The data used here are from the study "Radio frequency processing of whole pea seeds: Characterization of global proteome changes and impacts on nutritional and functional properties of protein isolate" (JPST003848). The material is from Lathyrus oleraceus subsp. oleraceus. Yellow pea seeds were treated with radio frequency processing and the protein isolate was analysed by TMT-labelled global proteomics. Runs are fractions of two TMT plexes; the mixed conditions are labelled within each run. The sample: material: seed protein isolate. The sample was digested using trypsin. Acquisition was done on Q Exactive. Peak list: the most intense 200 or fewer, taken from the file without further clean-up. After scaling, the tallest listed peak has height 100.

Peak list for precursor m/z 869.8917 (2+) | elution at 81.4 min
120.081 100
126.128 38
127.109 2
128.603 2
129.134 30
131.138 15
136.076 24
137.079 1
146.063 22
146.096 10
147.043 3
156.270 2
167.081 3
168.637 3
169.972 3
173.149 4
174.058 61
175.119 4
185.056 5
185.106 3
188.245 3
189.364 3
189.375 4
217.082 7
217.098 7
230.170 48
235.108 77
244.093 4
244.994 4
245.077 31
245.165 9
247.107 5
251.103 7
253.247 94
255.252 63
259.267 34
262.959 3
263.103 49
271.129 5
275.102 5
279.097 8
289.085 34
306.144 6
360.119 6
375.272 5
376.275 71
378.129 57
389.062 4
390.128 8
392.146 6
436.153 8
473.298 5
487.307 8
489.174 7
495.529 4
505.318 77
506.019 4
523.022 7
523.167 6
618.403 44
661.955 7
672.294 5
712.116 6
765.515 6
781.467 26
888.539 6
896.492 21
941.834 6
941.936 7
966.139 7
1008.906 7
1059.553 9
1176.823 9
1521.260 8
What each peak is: 376.28 y1+, 505.32 y2+, 618.40 y3+, 781.47 y4+, 896.49 y5+, 1059.55 y6+, 174.06 b1+, 289.09 b2+, 436.15 b3+, 487.31 y2-H2O+, 146.06 a1+, 217.08 internal DE-CO, 235.11 internal DF-CO, 245.08 internal DE, 251.10 internal YD-CO, 263.10 internal DF, 279.10 internal YD, 378.13 internal DFD, 392.15 internal FDE, 523.17 internal DEYD, 120.08 immonium F, 136.08 immonium Y, 230.17 cleaved tag, 126.13 tag reporter, 129.13 tag reporter, 131.14 tag reporter, 137.08 immonium Y isotope
Putative IDs:
1. [Acetyl]-MDFDEYDYLEK[TMT6plex] (prob. 99%)
Calculated monoisotopic mass: 1737.7647 Da; Precursor error: +2.4 ppm; Matched intensity: 68%; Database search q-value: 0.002; Source protein: RRM domain-containing protein (KIW84_052057, A0A9D5AEF3); Location: 9-19; Species: Pisum sativum; Observed mass: 1737.769 Da; Order taken from the database: D4-E5